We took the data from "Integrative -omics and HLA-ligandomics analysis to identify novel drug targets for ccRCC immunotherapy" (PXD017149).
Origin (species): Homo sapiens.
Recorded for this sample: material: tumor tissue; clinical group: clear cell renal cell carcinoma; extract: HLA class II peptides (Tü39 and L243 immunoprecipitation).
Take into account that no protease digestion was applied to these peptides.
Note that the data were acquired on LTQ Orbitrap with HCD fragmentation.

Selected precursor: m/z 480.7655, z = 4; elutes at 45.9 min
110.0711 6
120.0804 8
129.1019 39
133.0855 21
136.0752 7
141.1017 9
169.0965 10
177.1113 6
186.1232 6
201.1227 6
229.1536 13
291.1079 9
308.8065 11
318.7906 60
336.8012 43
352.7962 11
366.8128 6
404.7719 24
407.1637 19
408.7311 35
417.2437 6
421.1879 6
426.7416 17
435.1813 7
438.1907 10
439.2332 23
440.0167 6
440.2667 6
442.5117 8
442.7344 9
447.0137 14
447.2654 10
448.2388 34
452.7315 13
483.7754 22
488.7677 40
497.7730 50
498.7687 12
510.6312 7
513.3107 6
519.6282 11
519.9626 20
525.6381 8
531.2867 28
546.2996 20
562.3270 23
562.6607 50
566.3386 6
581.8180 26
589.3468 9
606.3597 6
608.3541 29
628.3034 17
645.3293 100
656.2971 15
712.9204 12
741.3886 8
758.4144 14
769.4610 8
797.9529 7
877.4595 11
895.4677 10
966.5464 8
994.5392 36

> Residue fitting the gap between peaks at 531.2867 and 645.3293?
The gap comes to 114.0426. The residue that fits is asparagine (N), residue mass 114.0429.

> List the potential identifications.
LSHNRISSVPAINNRLE (confident)

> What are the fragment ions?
{"110.0711": "H immonium", "201.1227": "b2", "417.2437": "y3", "439.2332": "b8-H2O++", "448.2388": "b8++", "488.7677": "b9-H2O++", "497.7730": "b9++", "531.2867": "y4", "546.2996": "b10++", "581.8180": "b11++", "628.3034": "y5-NH3", "645.3293": "y5", "741.3886": "y6-NH3", "758.4144": "y6", "877.4595": "b8-H2O", "895.4677": "b8", "966.5464": "a9", "994.5392": "b9"}